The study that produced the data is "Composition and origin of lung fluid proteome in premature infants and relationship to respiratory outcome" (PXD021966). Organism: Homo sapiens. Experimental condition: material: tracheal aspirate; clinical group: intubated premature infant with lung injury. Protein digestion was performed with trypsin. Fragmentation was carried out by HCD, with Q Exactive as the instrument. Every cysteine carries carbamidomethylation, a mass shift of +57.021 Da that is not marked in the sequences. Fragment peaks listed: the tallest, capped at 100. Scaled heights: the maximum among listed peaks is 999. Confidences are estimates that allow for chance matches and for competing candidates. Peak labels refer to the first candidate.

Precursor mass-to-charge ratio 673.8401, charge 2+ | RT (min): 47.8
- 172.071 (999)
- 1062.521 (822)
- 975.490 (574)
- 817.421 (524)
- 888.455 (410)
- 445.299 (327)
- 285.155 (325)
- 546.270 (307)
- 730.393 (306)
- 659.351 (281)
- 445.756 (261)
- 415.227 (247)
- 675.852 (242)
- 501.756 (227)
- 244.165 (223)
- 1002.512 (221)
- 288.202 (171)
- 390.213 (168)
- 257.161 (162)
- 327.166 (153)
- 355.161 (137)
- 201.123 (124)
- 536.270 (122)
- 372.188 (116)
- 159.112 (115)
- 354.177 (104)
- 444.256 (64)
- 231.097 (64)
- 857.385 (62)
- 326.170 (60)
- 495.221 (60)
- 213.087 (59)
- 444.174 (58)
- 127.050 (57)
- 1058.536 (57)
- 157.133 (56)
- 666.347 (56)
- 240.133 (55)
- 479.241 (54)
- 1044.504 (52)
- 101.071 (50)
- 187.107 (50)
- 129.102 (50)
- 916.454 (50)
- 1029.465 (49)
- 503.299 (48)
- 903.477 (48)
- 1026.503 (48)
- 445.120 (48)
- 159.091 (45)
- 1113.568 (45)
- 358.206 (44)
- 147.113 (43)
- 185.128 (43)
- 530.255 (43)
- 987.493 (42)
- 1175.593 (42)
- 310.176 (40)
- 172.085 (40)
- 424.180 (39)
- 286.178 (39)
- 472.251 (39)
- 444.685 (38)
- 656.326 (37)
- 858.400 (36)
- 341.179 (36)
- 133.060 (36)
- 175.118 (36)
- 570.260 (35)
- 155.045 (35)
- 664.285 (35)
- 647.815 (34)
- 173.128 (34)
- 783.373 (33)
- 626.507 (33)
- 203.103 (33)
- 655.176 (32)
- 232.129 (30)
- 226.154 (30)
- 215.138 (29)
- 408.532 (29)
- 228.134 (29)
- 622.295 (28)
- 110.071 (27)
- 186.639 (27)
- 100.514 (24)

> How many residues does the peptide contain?
The peptide is 14 residues long.

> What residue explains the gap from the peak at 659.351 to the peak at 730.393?
Here the gap is 71.042, a match for alanine (A) with its residue mass of 71.037.

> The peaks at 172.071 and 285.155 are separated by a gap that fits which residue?
Delta = 113.084; match: leucine or isoleucine (L/I) (residue mass 113.084).

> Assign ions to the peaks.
{"y1": 147.11, "y2": 244.17, "y3": 358.21, "y4": 415.23, "y5": 546.27, "y6": 659.35, "y7": 730.39, "y8": 817.42, "y9": 888.46, "y10": 975.49, "y11": 1062.52, "y12": 1175.59, "b2": 172.07, "b3": 285.16, "b4": 372.19, "b6": 530.26, "y1-H2O": 129.10, "y2-H2O": 226.15, "y3-NH3": 341.18, "y10-H2O^2": 479.24, "y11-H2O": 1044.50, "b2-NH3": 155.05, "b4-H2O": 354.18, "b4-NH3": 355.16, "a3": 257.16, "int AI-CO": 157.13, "int LS-CO": 173.13, "int AI": 185.13, "int LS": 201.12, "int NL": 228.13}

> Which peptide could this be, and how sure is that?
GNLSSASAIMGNPK (confident)

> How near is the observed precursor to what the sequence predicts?
m/z calculated: 673.8403. Resulting error: -0.3 ppm.

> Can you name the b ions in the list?
b2, b3, b4 and b6.

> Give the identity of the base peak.
The m/z 172.071 peak is b2, meaning the first 2 residues (GN), charge 1+.